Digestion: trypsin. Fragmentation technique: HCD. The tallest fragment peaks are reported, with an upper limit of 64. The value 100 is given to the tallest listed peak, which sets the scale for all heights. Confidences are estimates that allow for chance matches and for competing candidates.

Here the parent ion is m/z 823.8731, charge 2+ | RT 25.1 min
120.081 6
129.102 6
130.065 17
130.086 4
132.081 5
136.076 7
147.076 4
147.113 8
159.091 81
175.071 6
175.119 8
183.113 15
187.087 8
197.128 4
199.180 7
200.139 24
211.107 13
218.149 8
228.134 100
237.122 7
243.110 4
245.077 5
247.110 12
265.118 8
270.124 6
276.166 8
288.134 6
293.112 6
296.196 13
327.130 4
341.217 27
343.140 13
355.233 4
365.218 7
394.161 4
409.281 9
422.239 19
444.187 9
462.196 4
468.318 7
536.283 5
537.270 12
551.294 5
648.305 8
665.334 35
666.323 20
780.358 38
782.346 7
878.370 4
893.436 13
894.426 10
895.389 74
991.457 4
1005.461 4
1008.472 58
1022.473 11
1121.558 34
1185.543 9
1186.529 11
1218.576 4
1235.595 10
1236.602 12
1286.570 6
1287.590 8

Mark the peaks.
| m/z | ion |
|---|---|
| 147.113 | y1 |
| 218.149 | y2 |
| 365.218 | y3 |
| 422.239 | y4 |
| 536.283 | y5 |
| 780.358 | y7 |
| 893.436 | y8 |
| 1022.473 | y9 |
| 1185.543 | y10 |
| 175.071 | b2 |
| 462.196 | b4 |
| 129.102 | y1-H2O |
| 130.086 | y1-NH3 |
| 200.139 | y2-H2O |
| 648.305 | y6-NH3 |
| 1005.461 | y9-NH3 |
| 343.140 | b3-H2O |
| 444.187 | b4-H2O |
| 147.076 | a2 |
| 394.161 | int TYE |
| 120.081 | imm(F) |
| 136.076 | imm(Y) |
| 159.091 | imm(W) |

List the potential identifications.
SSWTYELDENGFAK
How sure: 0.99